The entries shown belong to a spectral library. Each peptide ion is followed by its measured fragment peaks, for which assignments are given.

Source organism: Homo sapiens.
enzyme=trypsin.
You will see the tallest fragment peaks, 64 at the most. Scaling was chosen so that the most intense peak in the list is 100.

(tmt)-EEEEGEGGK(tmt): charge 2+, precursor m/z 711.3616
171.9357 (3.5)
173.1489 (5.5)
175.1184 (25.7)
176.1588 (6.9)
188.1586 (4.4)
221.0954 (4.5)
230.1701 (100.0) = cleaved tag
322.1873 (5.3)
331.2177 (21.9) = a1
359.2130 (40.3) = b1
362.4320 (4.3)
376.2765 (4.7) = y1
390.2017 (16.5)
406.5029 (3.8)
433.2977 (5.5) = y2
460.2543 (4.5)
468.2805 (6.8)
477.4178 (4.3)
488.2545 (30.3) = b2
490.3191 (30.8) = y3
533.3051 (18.4)
537.2693 (13.6)
555.2821 (16.3)
589.3051 (6.9) = a3
617.3016 (25.1) = b3
620.3767 (14.2)
651.3473 (18.4)
676.3848 (23.4) = y5
679.3329 (6.5)
694.3546 (48.0)
718.3600 (6.6)
746.3427 (20.7) = b4
805.4218 (16.3) = y6
825.3774 (4.5)
904.4067 (4.2) = a6
932.4072 (16.3) = b6
934.4787 (7.6) = y7
989.4367 (7.2) = b7
1063.5013 (16.1) = y8
1064.4698 (13.2)
1192.5823 (6.2)
1263.6022 (20.8)
How sure: 99%

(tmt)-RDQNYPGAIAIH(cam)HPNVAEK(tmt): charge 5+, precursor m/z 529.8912
102.0552 (3.1) = immonium E
110.0715 (22.8) = immonium H
136.0757 (18.7) = immonium Y
155.0815 (5.8) = int. PG
157.1346 (3.8)
167.0822 (5.1)
167.0928 (100.0)
173.0921 (3.3)
184.1082 (6.1) = int. PN-CO
212.1025 (18.3) = int. PN
223.0831 (3.7)
226.1187 (5.2) = int. PGA
230.1701 (18.7) = cleaved tag
251.1524 (3.3) = b2^2
259.1310 (3.0)
266.1497 (4.6)
304.1512 (5.7) = int. H(cam)H-CO
308.1714 (8.7) = int. IH(cam)
311.1722 (3.5) = int. PNV
315.1206 (5.5)
331.1510 (4.5)
332.1463 (17.5) = int. H(cam)H
361.1980 (5.3)
376.2759 (46.5) = y1
379.2081 (13.0) = int. AIH(cam)
427.2208 (3.3)
445.2292 (8.0) = int. IH(cam)H
487.3072 (16.4) = y2-H2O
488.2679 (7.2)
501.2993 (3.6) = b2
505.3185 (62.6) = y2
543.2371 (2.5)
558.3475 (3.1) = y3-H2O
565.7906 (2.9)
576.3551 (45.2) = y3
629.3492 (2.5)
656.3286 (3.2)
675.4224 (8.2) = y4
715.4061 (2.6) = a4
726.3731 (7.0) = b4-NH3
743.4003 (14.7) = b4
789.4688 (4.6) = y5
878.4668 (22.9) = a5
886.5190 (20.4) = y6
889.4341 (3.1) = b5-NH3
906.4630 (23.7) = b5
1003.5095 (6.3) = b6
1023.5806 (2.5) = y7
1031.5272 (8.4)
1058.6361 (5.2)
1060.5381 (56.8) = b7
1103.5785 (30.4) = a8
1131.5737 (65.3) = b8
1216.6620 (5.4) = a9
1244.6599 (25.9) = b9
1287.7043 (3.8) = a10
1315.6945 (52.1) = b10
1400.7803 (4.9) = a11
1428.7793 (23.8) = b11
1622.8608 (14.7) = b12
1731.9247 (3.6)
1759.8894 (8.9)
1943.0232 (3.2) = a15
1971.0155 (4.8) = b15
How sure: 90%

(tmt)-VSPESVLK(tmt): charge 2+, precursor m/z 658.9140
110.0715 (2.4)
136.0752 (2.4)
173.1500 (5.5)
175.1565 (1.9)
176.1597 (5.3)
177.1015 (1.6)
186.1530 (5.5)
188.1592 (5.3)
226.1182 (1.8)
227.1036 (4.0) = int. PE
229.1659 (1.6)
229.1873 (1.4)
230.1702 (100.0) = cleaved tag
248.1815 (4.5)
250.1185 (1.8)
279.1176 (1.5)
301.2438 (36.4) = a1
314.1359 (5.9) = int. SPE
329.2384 (40.2) = b1
331.2190 (2.0)
339.8140 (1.3)
359.2134 (9.7)
376.2761 (46.0) = y1
383.1571 (2.3)
388.2751 (5.2) = a2
395.1922 (4.4)
398.2586 (2.0) = b2-H2O
413.2064 (1.6) = int. PESV
416.2702 (35.8) = b2
458.2838 (5.2)
482.2246 (2.4)
489.3601 (31.6) = y2
498.2949 (1.4)
515.3361 (1.3)
559.3208 (1.6)
587.3174 (5.3)
588.4285 (7.4) = y3
602.4476 (2.2)
610.3868 (1.5)
611.3943 (4.5)
614.3721 (2.2) = a4
642.3650 (9.0) = b4
675.4606 (16.2) = y4
687.3851 (1.6)
701.3968 (1.4)
715.3892 (8.0)
729.4001 (12.9) = b5
750.3611 (1.7)
786.4868 (1.5) = y5-H2O
800.4712 (10.1) = a6
804.4886 (1.7)
810.4478 (1.8) = b6-H2O
828.4637 (19.1) = b6
859.5366 (1.5)
901.4022 (1.8)
901.5576 (30.6) = y6
941.5489 (11.6) = b7
958.5900 (2.5)
959.5620 (1.8)
970.5828 (1.6) = y7-H2O
988.5888 (27.3) = y7
1087.6666 (7.7)
1141.7021 (2.0)
1158.6943 (14.9)
How sure: 99%